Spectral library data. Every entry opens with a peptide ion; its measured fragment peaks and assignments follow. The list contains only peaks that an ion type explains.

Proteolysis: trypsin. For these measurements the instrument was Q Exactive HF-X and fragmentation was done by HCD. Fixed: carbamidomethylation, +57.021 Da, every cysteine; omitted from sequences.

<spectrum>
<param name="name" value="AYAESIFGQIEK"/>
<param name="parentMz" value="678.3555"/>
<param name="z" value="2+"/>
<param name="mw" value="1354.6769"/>
<mz>102.0569 120.0827 129.1042 130.0882 136.0776 147.1147 173.0948 173.1309 186.0895 201.0899 201.1239 207.1157 233.1679 235.1108 243.1373 258.1488 261.1619 270.1123 276.1591 288.1222 299.1754 306.1489 333.1596 348.1960 364.1544 389.2447 407.1985 428.2214 435.1913 446.2459 451.1885 500.2787 504.2156 517.3055 522.2263 574.3276 617.2990 721.3974 834.4832 921.5156 1032.5476 1050.5602 1103.5900 1104.5786 1121.5986</mz>
<y>2 5 7 4 52 9 8 6 3 18 4 100 2 75 2 6 2 6 9 9 2 27 8 2 6 11 4 2 5 4 2 2 4 3 2 29 3 49 16 42 5 24 2 2 37</y>
<label>"Imm-E" "Imm-F" "y1-18" "y1-17" "Imm-Y" "y1" "int AE-28" "int SI-28" "int GQ" "int AE" "int SI" "a2" "int IF-28" "b2" "int IE" "y2-18" "int IF" "int AES-18" "y2" "int AES" "int GQI" "b3" "int FGQ" "int SIF" "int YAE" "y3" "a4" "int GQIE" "b4" "int IFGQ" "int YAES" "y4-17" "b5-18" "y4" "b5" "y5" "b6-18" "y6" "y7" "y8" "y9-18" "y9" "y10-18" "y10-17" "y10"</label>
</spectrum>
Match probability: 99%

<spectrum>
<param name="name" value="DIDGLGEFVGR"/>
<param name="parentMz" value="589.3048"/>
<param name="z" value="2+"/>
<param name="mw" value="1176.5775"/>
<mz>120.0828 143.1200 171.1154 175.1214 201.1261 228.1379 229.1214 232.1435 286.1431 316.1548 331.2123 344.1490 401.1719 478.2836 607.3286 664.3503 777.4362 834.4578 931.4760 949.4865</mz>
<y>3 6 6 12 100 7 26 9 4 3 4 23 16 13 7 60 7 27 3 43</y>
<label>"Imm-F" "int GL-28" "int GL" "y1" "a2" "int GLG" "b2" "y2" "int IDG" "a3" "y3" "b3" "b4" "y4" "y5" "y6" "y7" "y8" "y9-18" "y9"</label>
</spectrum>
Match probability: 99%